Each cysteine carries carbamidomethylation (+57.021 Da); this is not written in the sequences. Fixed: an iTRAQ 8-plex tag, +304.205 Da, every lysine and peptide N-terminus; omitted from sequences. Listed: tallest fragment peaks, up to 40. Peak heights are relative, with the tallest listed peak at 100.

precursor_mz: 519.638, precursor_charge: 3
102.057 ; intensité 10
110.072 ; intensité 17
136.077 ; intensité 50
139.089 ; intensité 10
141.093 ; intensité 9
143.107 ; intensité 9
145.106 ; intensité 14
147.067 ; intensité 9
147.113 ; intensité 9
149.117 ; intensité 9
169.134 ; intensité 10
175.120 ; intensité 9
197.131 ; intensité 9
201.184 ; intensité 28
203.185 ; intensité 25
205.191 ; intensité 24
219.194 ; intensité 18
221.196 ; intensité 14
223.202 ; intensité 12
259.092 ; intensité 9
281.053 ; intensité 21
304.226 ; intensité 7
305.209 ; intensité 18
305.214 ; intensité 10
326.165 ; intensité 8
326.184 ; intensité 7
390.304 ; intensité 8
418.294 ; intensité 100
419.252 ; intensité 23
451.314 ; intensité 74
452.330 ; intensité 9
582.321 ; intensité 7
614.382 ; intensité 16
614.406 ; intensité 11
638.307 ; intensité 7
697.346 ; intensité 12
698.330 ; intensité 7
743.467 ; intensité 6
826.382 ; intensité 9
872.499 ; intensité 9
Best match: LPVEEAYK (confidence 99%)
Modifications: only the fixed ones; Formula: C58[13C]14H117N15[15N]2O20; Calculated mass: 1555.9071 Da; Matched intensity: 45%; Cleavages seen: 6 of 7; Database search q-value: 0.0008; Precursor neutral mass: 1555.892 Da; Order not fixed by the main ion series: P2-V3
Fragment matches:
136.08,imm(Y)
259.09,int EE
305.21,tag ion
390.30,a1
418.29,b1
451.31,y1
614.38,y2
614.41,b3
743.47,b4
872.50,b5

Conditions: The sample is from Felis catus. Recorded for this sample: time: 7 days post-infection. Digestion enzyme: trypsin. Instrument | TripleTOF 5600.